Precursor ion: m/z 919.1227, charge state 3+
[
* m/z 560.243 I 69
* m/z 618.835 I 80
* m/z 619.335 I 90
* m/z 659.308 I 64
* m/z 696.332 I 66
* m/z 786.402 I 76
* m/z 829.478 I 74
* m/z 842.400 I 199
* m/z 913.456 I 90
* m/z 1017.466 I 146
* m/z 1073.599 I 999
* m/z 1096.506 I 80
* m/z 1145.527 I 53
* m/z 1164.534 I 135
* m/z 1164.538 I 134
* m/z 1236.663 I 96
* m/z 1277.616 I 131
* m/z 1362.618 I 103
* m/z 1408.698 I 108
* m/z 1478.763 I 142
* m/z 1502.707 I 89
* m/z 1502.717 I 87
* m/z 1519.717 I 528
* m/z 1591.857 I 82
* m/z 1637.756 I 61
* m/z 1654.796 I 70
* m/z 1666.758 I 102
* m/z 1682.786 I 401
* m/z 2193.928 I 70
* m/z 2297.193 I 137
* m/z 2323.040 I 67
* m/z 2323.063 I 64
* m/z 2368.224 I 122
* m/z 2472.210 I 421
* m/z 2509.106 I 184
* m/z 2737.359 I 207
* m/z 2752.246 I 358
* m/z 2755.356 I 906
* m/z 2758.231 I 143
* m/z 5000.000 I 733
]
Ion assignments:
- 829.478: y7
- 1073.599: y9
- 1236.663: y10
- 618.835: y10^2+
- 1478.763: y12
- 1591.857: y13
- 1017.466: b8
- 1164.534: b9
- 1277.616: b10
- 696.332: b11^2+
- 1519.717: b12
- 1682.786: b13
- 1502.707: b12-NH3
- 1654.796: a13
- 913.456: p-NH3^3+
- 619.335: y10^2+ M+1
ID: KLC[Carbamidomethyl]EETQQFINQYPFENVINIK
Estimated confidence: very likely, 90%
Modified residues: carbamidomethylation on C3; Chemical formula: C124H191N31O38S; Monoisotopic mass: 2754.3687 Da; Error: -8.1 ppm; Intensity explained: 41%; Precursor neutral mass: 2754.346 Da; Stretches of unproven order: K1-Q8, P14-F15, E16-K22

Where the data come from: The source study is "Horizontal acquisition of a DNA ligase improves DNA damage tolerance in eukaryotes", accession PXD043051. Derived from Adineta vaga. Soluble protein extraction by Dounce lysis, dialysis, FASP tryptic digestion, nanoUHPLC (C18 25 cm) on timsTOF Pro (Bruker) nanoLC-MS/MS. The sample: material: whole animal soluble protein extract. For digestion, trypsin was used. Spectra were acquired on timsTOF Pro.